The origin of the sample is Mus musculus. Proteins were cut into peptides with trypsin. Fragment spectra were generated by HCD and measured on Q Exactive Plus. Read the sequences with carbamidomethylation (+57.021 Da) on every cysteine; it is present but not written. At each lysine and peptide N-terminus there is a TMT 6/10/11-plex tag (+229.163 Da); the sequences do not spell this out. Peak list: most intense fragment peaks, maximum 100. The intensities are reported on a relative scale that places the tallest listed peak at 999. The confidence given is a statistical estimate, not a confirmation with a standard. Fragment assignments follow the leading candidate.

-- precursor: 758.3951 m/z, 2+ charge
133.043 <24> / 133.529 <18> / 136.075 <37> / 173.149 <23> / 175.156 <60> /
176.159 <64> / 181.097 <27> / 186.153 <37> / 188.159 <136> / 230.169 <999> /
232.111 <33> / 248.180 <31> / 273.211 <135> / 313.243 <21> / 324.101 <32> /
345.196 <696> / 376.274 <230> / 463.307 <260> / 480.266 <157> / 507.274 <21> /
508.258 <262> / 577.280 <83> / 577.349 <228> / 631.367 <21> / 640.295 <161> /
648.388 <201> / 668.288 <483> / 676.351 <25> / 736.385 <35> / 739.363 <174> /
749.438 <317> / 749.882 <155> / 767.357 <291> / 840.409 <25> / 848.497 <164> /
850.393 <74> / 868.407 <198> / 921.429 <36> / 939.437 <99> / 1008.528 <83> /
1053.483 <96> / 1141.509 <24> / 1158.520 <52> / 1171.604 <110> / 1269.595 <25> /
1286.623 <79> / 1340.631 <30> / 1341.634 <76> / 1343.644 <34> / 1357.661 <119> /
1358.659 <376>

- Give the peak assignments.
  376.274 y1 +K | 463.307 y2 +S | 577.349 y3 +N | 648.388 y4 +A | 749.438 y5 +T | 848.497 y6 +V | 1008.528 y7 +C | 1171.604 y8 +Y | 345.196 b1 +D | 508.258 b2 +Y | 668.288 b3 +C | 767.357 b4 +V | 868.407 b5 +T | 939.437 b6 +A | 1053.483 b7 +N | 850.393 b5-H2O | 921.429 b6-H2O | 480.266 a2 | 640.295 a3 | 739.363 a4 | 840.409 a5 | 749.882 precursor-NH3++ | 324.101 int YC | 133.043 imm(C(cam)) | 136.075 imm(Y) | 230.169 tag ion

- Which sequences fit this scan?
  DYCVTANSK (99%)

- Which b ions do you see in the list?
  b1, b2, b3, b4, b5, b6 and b7.

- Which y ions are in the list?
  y1, y2, y3, y4, y5, y6, y7 and y8.

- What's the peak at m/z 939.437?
  That's b6 at m/z 939.437, in other words the first 6 residues (DYCVTA), charge 1+.

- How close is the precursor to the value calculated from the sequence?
  m/z calculated: 758.3975. Resulting error: -3.2 ppm.